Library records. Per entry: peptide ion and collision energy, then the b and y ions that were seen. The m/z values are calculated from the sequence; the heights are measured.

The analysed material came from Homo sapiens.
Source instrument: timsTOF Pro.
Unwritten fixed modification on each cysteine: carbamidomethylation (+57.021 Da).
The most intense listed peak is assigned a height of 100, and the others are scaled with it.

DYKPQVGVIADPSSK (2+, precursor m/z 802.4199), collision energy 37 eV
peak_mz 234.145, rel 56, ann y2; peak_mz 407.193, rel 100, ann b3; peak_mz 418.230, rel 89, ann y4; peak_mz 604.294, rel 70, ann y6; peak_mz 632.304, rel 50, ann b5
peak_mz 717.378, rel 65, ann y7; peak_mz 731.372, rel 58, ann b6; peak_mz 788.394, rel 26, ann b7; peak_mz 873.468, rel 39, ann y9; peak_mz 887.462, rel 43, ann b8
peak_mz 972.536, rel 79, ann y10; peak_mz 1071.583, rel 58, ann b10; peak_mz 1186.610, rel 66, ann b11; peak_mz 1197.647, rel 68, ann y12; peak_mz 1370.695, rel 37, ann b13

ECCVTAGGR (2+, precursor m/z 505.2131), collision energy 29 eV
peak_mz 360.199, rel 53, ann y4; peak_mz 461.247, rel 85, ann y5; peak_mz 560.315, rel 53, ann y6; peak_mz 720.346, rel 100, ann y7; peak_mz 880.376, rel 45, ann y8

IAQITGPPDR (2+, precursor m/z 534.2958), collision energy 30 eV
peak_mz 290.146, rel 9, ann y2; peak_mz 313.187, rel 25, ann b3; peak_mz 387.199, rel 8, ann y3; peak_mz 426.271, rel 8, ann b4; peak_mz 484.251, rel 22, ann y4
peak_mz 527.319, rel 7, ann b5; peak_mz 541.273, rel 51, ann y5; peak_mz 584.340, rel 6, ann b6; peak_mz 642.321, rel 100, ann y6; peak_mz 681.393, rel 6, ann b7
peak_mz 755.405, rel 83, ann y7; peak_mz 883.463, rel 12, ann y8; peak_mz 954.500, rel 11, ann y9

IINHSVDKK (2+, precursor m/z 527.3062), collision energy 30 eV
peak_mz 227.175, rel 94, ann b2; peak_mz 275.208, rel 90, ann y2; peak_mz 390.235, rel 98, ann y3; peak_mz 478.277, rel 52, ann b4; peak_mz 489.303, rel 100, ann y4
peak_mz 576.335, rel 26, ann y5; peak_mz 664.378, rel 54, ann b6; peak_mz 713.394, rel 46, ann y6; peak_mz 779.405, rel 82, ann b7; peak_mz 827.437, rel 89, ann y7
peak_mz 907.500, rel 57, ann b8; peak_mz 940.521, rel 73, ann y8

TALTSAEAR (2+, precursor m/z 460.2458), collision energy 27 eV
peak_mz 286.176, rel 45, ann b3; peak_mz 533.268, rel 47, ann y5; peak_mz 634.315, rel 62, ann y6; peak_mz 747.400, rel 100, ann y7; peak_mz 818.437, rel 22, ann y8

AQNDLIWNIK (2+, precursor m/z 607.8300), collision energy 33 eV
peak_mz 374.240, rel 54, ann y3; peak_mz 429.173, rel 46, ann b4; peak_mz 542.257, rel 31, ann b5; peak_mz 560.319, rel 87, ann y4; peak_mz 673.403, rel 25, ann y5
peak_mz 786.487, rel 41, ann y6; peak_mz 841.420, rel 42, ann b7; peak_mz 901.514, rel 16, ann y7; peak_mz 1015.557, rel 100, ann y8

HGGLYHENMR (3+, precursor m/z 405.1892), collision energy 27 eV
peak_mz 252.109, rel 60, ann b3; peak_mz 306.159, rel 40, ann y2; peak_mz 365.193, rel 53, ann b4; peak_mz 420.202, rel 39, ann y3; peak_mz 425.187, rel 63, ann y6²⁺
peak_mz 510.240, rel 45, ann y8²⁺; peak_mz 528.257, rel 40, ann b5; peak_mz 538.751, rel 40, ann y9²⁺; peak_mz 549.245, rel 100, ann y4; peak_mz 686.304, rel 60, ann y5
peak_mz 849.367, rel 49, ann y6

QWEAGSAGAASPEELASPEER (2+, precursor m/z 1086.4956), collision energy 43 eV
peak_mz 530.257, rel 100, ann y4; peak_mz 617.289, rel 52, ann y5; peak_mz 688.326, rel 88, ann y6; peak_mz 787.337, rel 69, ann b8; peak_mz 801.410, rel 47, ann y7
peak_mz 1156.548, rel 31, ann y10

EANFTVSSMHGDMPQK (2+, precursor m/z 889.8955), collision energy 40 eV
peak_mz 372.224, rel 56, ann y3; peak_mz 462.198, rel 100, ann b4; peak_mz 503.265, rel 99, ann y4; peak_mz 563.246, rel 86, ann b5; peak_mz 618.292, rel 25, ann y5
peak_mz 662.314, rel 31, ann b6; peak_mz 675.313, rel 76, ann y6; peak_mz 812.372, rel 57, ann y7; peak_mz 836.378, rel 34, ann b8; peak_mz 943.412, rel 30, ann y8
peak_mz 967.419, rel 30, ann b9; peak_mz 1030.444, rel 36, ann y9; peak_mz 1104.478, rel 76, ann b10; peak_mz 1117.476, rel 50, ann y10; peak_mz 1161.499, rel 41, ann b11
peak_mz 1216.545, rel 39, ann y11; peak_mz 1276.526, rel 73, ann b12; peak_mz 1317.593, rel 42, ann y12; peak_mz 1407.567, rel 31, ann b13; peak_mz 1464.661, rel 31, ann y13

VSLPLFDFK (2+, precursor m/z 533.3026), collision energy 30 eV
peak_mz 294.181, rel 69, ann y2; peak_mz 409.208, rel 31, ann y3; peak_mz 556.277, rel 37, ann y4; peak_mz 669.361, rel 97, ann y5; peak_mz 766.413, rel 100, ann y6
peak_mz 879.497, rel 80, ann y7; peak_mz 966.529, rel 53, ann y8